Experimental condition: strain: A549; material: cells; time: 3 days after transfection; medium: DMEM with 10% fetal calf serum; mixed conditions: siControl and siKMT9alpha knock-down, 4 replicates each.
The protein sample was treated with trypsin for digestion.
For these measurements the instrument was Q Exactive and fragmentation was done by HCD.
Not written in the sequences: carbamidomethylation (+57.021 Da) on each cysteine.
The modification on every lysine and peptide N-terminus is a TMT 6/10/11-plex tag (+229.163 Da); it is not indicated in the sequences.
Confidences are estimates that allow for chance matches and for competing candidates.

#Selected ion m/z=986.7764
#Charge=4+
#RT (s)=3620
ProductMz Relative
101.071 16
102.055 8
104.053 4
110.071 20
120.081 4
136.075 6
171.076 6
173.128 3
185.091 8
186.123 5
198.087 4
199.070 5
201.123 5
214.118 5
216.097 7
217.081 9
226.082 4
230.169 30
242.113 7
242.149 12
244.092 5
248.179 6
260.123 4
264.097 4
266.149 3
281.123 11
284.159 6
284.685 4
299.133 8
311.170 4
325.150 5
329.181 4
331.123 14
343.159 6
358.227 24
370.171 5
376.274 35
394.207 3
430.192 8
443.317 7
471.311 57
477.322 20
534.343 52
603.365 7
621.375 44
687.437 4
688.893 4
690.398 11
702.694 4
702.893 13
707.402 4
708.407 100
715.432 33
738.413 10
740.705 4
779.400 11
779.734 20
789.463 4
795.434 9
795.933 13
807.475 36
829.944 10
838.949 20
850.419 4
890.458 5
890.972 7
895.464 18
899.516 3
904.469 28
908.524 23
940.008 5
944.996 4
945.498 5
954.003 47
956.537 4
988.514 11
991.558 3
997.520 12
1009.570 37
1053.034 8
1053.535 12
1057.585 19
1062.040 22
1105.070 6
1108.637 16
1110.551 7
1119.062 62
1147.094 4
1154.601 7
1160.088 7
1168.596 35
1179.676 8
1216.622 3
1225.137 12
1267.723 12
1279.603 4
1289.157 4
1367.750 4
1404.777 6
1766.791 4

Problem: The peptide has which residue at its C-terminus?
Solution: Lysine (K).

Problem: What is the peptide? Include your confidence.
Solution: QIPFPSGTPLHANSMVSENVIQSTAVTTVSSGTK
P(correct): 0.99

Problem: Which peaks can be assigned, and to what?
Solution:
  376.274 y1
  477.322 y2
  534.343 y3
  621.375 y4
  708.407 y5
  807.475 y6
  908.524 y7
  1009.570 y8
  1108.637 y9
  1179.676 y10
  1367.750 y12
  358.227 b1
  471.311 b2
  715.432 b4
  899.516 b6
  956.537 b7
  1057.585 b8
  1267.723 b10
  1404.777 b11
  702.893 b11^2
  738.413 b12^2
  795.434 b13^2
  838.949 b14^2
  904.469 b15^2
  954.003 b16^2
  997.520 b17^2
  1062.040 b18^2
  1119.062 b19^2
  1168.596 b20^2
  1225.137 b21^2
  1289.157 b22^2
  603.365 y4-H2O
  690.398 y5-H2O
  789.463 y6-H2O
  991.558 y8-H2O
  829.944 b14-H2O^2
  895.464 b15-H2O^2
  944.996 b16-H2O^2
  945.498 b16-NH3^2
  988.514 b17-H2O^2
  1053.034 b18-H2O^2
  1053.535 b18-NH3^2
  1110.551 b19-NH3^2
  1160.088 b20-NH3^2
  1216.622 b21-NH3^2
  443.317 a2
  687.437 a4
  173.128 internal-VT-CO
  185.091 internal-PS
  186.123 internal-NV-CO
  198.087 internal-QS-H2O
  199.070 internal-SE-H2O
  201.123 internal-VT
  214.118 internal-NV
  216.097 internal-QS
  217.081 internal-SE
  226.082 internal-EN-H2O
  242.113 internal-PSG
  242.149 internal-IQ
  244.092 internal-EN
  260.123 internal-STA
  311.170 internal-IQS-H2O
  325.150 internal-ENV-H2O
  329.181 internal-IQS
  331.123 internal-SEN
  343.159 internal-ENV
  430.192 internal-VSEN
  101.071 immonium Q
  102.055 immonium E
  104.053 immonium M
  110.071 immonium H
  120.081 immonium F
  230.169 tag ion
  795.933 b13^2+i